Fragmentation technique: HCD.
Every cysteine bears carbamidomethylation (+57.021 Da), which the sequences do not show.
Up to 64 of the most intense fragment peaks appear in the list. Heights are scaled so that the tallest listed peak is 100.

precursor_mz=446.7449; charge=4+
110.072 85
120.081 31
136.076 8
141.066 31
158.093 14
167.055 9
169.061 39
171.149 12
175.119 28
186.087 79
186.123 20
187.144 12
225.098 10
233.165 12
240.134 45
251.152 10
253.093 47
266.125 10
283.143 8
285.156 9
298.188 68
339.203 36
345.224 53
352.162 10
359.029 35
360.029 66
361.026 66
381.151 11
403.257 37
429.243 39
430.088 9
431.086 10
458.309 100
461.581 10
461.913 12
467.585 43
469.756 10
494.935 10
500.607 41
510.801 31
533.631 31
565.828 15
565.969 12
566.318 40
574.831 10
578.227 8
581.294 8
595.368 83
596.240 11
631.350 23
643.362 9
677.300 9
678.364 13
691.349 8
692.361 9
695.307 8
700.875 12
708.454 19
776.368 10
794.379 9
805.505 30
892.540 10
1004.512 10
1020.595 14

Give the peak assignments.
175.119 → y1
345.224 → y3
458.309 → y4
595.368 → y5
298.188 → y5²⁺
708.454 → y6
805.505 → y7
403.257 → y7²⁺
892.540 → y8
1020.595 → y10
510.801 → y10²⁺
574.831 → y11²⁺
643.362 → y12²⁺
429.243 → y12³⁺
700.875 → y13²⁺
467.585 → y13³⁺
500.607 → y14³⁺
533.631 → y15³⁺
186.087 → b2
285.156 → b3
565.828 → y11-H2O²⁺
566.318 → y11-NH3²⁺
692.361 → y13-NH3²⁺
169.061 → b2-NH3
158.093 → a2
225.098 → int(DH-CO)
251.152 → int(LH)
253.093 → int(DH)
266.125 → int(HQ)
352.162 → int(VDH)
381.151 → int(DHQ)
110.072 → imm. H

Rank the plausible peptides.
ANVVDHQGASPLHLAVR (99%)

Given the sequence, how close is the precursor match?
Theoretical m/z 446.7445; mass error +0.9 ppm.

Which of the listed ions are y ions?
y1, y3, y4, y5, y6, y7, y8, y10, y11, y12, y13, y14 and y15.